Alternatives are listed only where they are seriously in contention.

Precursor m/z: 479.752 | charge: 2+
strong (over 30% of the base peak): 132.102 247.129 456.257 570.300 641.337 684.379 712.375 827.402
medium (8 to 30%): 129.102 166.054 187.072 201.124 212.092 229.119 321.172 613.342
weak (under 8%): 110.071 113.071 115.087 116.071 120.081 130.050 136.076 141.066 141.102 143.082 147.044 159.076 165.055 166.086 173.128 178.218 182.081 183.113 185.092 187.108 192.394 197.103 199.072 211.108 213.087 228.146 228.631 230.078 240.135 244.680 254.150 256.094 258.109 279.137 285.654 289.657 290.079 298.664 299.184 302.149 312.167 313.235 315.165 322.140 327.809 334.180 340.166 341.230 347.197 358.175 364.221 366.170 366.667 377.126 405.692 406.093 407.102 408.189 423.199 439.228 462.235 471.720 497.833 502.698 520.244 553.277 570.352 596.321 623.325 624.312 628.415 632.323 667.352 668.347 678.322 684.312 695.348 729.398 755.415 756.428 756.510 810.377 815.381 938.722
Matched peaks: y1 (132.102), y2 (247.129), b2 (228.146), b3 (341.230), b4 (456.257), b4++ (228.631), b5 (570.300), b5++ (285.654), b6 (641.337), b6++ (321.172), b7 (712.375), b8 (827.402), y2-H2O (229.119), b4-NH3 (439.228), b5-NH3 (553.277), b6-H2O (623.325), b6-NH3 (624.312), b6-H2O++ (312.167), b7-NH3 (695.348), b8-NH3 (810.377), b8-NH3++ (405.692), a3 (313.235), a6 (613.342), a7 (684.379), internal AA-CO (115.087), internal AA (143.082), internal AD-CO (159.076), internal AD (187.072), internal DN (230.078), internal AAD (258.109)
Possible peptides:
- RAIDNAADL [0.99]
Modifications: none
Intensity explained: 73%
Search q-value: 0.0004
Source protein: Sorting nexin-8 (SNX8, Q9Y5X2)
Location: 245-253
Taxon: Homo sapiens

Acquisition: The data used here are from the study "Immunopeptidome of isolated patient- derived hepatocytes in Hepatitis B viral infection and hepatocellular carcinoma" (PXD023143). Derived from Homo sapiens. Experimental condition: extract: HLA-I bound peptides (immunoprecipitation). Prep note: protease digestion skipped. MS2 spectra: HCD, acquired on Orbitrap Fusion Lumos.